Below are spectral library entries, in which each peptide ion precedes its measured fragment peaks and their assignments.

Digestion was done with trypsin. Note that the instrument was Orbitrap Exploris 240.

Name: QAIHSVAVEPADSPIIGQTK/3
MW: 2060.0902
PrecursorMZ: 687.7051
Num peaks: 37
163.313 189
163.628 165
169.097 164 int PA
173.129 247
189.197 155
203.084 999
215.373 208
227.813 977
227.829 471
232.492 168
284.124 266 int PAD
351.179 190
358.067 231
360.031 239
361.027 470
371.156 234 int PADS
429.088 185
431.086 276
432.086 374
433.241 342 y4
503.295 611
546.323 648 y5
563.809 587 y11²⁺
636.344 234 b6
690.363 319 b7-NH3
707.384 694 b7
711.450 231
756.464 651 y7
806.452 281 b8
843.487 349 y8
918.462 269 b9-NH3
935.497 398 b9
958.528 382 y9
1029.559 337 y10
1126.615 536 y11
1192.096 270
1440.380 187
Confidence in the match: very strong, 99%